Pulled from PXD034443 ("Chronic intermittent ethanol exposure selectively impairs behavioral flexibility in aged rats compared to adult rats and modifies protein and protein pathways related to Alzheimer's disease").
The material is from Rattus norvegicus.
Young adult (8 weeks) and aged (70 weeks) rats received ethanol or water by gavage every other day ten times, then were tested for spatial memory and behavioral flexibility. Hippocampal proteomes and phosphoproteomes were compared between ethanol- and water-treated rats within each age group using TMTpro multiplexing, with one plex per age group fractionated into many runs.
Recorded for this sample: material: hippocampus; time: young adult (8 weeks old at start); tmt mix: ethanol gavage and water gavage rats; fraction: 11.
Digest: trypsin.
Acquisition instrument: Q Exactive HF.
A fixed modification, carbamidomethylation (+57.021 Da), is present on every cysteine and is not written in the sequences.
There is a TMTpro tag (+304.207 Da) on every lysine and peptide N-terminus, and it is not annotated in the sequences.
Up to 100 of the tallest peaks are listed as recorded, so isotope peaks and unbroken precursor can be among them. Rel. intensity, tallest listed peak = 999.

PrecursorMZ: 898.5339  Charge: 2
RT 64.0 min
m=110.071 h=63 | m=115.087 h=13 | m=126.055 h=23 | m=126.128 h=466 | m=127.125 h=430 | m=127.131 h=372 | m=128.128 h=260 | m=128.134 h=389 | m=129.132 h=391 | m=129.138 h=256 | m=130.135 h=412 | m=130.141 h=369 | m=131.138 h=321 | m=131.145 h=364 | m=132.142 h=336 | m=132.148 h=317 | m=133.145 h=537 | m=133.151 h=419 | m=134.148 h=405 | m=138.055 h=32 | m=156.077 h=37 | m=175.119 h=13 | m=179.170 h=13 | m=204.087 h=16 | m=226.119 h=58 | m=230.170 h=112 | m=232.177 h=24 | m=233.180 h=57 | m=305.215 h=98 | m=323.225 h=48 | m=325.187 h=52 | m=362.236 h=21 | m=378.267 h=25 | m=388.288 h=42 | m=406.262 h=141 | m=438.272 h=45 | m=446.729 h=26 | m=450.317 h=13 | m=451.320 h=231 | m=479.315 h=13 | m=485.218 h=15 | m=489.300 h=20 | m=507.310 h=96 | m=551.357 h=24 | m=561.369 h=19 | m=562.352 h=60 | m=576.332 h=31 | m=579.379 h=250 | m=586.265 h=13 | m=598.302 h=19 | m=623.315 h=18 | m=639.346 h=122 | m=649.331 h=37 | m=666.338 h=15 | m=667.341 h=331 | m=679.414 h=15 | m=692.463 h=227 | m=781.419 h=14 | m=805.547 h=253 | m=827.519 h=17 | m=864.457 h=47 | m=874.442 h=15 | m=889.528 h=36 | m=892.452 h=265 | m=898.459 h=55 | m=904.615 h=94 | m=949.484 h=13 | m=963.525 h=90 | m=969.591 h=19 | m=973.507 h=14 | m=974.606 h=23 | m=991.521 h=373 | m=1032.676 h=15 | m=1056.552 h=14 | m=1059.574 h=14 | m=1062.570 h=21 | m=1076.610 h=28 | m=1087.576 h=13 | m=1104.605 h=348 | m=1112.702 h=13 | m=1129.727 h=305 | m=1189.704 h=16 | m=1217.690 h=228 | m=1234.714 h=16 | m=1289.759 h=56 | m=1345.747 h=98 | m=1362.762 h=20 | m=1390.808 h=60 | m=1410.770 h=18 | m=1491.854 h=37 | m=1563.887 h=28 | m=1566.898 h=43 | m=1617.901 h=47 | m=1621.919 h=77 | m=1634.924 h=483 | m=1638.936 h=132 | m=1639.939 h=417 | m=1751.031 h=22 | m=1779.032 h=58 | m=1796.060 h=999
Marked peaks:
y1 +K	451.320
y2 +Q	579.379
y3 +I	692.463
y4 +L	805.547
y5 +V	904.615
y6 +Q	1032.676
y7 +P	1129.727
y8 +C	1289.759
y9 +T	1390.808
b1 +T	406.262
b2 +T	507.310
b3 +C	667.341
b5 +PQ	892.452
b6 +V	991.521
b7 +L	1104.605
b8 +I	1217.690
b9 +Q	1345.747
y2-H2O	561.369
y2-NH3	562.352
y7-NH3	1112.702
b2-H2O	489.300
b3-H2O	649.331
b5-H2O	874.442
b6-H2O	973.507
b7-NH3	1087.576
a1	378.267
a2	479.315
a3	639.346
a5	864.457
a6	963.525
a7	1076.610
precursor-H2O++	889.528
precursor	1796.060
PQ internal	226.119
PQV internal	325.187
PQVL internal	438.272
CPQV internal	485.218
PQVLI internal	551.357
PQVLIQ internal	679.414
cleaved tag	305.215
reporter	126.128
reporter	127.125
reporter	127.131
reporter	128.128
reporter	128.134
reporter	129.132
reporter	129.138
reporter	130.135
reporter	130.141
reporter	131.138
reporter	131.145
reporter	132.142
reporter	132.148
reporter	133.145
reporter	133.151
reporter	134.148
Shortlist:
#1 TTCPQVLIQK | high, 99%
Modified residues: only the fixed ones
Elemental formula: C67[13C]14H140N16[15N]4O22S
Share of listed intensity explained: 83%
Bond coverage: 9 of 9
Residues whose order the peaks leave open: none